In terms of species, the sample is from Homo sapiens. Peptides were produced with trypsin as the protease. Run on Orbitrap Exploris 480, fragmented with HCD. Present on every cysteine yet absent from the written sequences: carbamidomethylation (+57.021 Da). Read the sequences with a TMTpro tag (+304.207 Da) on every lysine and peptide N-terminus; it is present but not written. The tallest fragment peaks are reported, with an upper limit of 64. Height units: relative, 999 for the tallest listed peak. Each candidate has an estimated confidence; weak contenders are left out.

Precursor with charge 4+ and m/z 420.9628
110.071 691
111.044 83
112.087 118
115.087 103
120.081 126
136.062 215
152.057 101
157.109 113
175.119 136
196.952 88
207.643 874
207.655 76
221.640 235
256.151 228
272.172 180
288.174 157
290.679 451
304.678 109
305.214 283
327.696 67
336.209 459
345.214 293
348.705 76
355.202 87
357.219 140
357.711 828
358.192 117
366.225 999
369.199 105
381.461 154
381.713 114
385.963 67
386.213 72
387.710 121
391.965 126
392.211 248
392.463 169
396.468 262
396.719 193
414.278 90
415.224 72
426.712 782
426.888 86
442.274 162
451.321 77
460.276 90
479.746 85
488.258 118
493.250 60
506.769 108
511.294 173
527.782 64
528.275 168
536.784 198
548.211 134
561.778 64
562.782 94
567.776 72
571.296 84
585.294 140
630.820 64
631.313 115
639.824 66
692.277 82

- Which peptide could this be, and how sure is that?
  HS(+79.97)PEDFRRPR
ID confidence: secure

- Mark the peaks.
  175.119 y1, 272.172 y2, 366.225 y5^2+, 488.258 y7^2+, 536.784 y8^2+, 358.192 y8^3+, 442.274 b1, 221.640 b1^2+, 157.109 y1-H2O, 357.711 y5-NH3^2+, 415.224 y6-NH3^2+, 479.746 y7-NH3^2+, 527.782 y8-H2O^2+, 528.275 y8-NH3^2+, 571.296 y9-H3PO4^2+, 511.294 b2-H3PO4, 256.151 b2-H3PO4^2+, 304.678 b3-H3PO4^2+, 369.199 b4-H3PO4^2+, 426.712 b5-H3PO4^2+, 414.278 a1, 396.468 parent-H3PO4^4+, 460.276 int. FRR, 110.071 imm. H, 112.087 imm. R-NH3, 120.081 imm. F, 305.214 intact tag, 396.719 parent-H3PO4^4+ iso1